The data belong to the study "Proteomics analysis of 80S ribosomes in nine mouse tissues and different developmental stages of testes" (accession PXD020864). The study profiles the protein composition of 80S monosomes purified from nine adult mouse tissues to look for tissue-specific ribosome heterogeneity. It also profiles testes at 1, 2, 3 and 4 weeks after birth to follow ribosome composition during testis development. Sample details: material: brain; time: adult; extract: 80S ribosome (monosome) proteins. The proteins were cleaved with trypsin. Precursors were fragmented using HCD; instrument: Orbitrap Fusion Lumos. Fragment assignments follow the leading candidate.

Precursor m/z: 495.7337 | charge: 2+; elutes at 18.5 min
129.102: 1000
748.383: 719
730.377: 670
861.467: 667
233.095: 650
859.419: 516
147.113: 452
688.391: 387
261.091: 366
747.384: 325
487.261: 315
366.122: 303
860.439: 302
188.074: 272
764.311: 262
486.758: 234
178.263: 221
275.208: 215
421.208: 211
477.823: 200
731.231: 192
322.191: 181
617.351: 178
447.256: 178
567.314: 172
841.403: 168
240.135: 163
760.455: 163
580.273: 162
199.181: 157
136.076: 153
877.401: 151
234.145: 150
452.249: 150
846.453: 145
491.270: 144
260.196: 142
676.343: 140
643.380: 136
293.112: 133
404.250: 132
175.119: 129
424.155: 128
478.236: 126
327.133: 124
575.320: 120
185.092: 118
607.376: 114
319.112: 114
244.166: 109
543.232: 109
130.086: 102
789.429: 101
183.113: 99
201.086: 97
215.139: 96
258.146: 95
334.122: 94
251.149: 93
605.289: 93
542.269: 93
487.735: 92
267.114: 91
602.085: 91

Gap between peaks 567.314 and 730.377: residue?
The match is tyrosine (Y): gap 163.063, residue mass 163.063.

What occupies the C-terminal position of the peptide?
K = lysine.

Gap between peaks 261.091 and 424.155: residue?
The match is tyrosine (Y): gap 163.064, residue mass 163.063.

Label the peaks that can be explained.
y1 (147.113), y2 (275.208), y3 (404.250), y4 (567.314), y5 (730.377), y6 (859.419), b2 (261.091), b3 (424.155), y1-H2O (129.102), y1-NH3 (130.086), y6-H2O (841.403), y6-H2O²⁺ (421.208), a2 (233.095), imm. Y (136.076)

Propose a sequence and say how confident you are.
MEYYEKK
ID confidence: 99%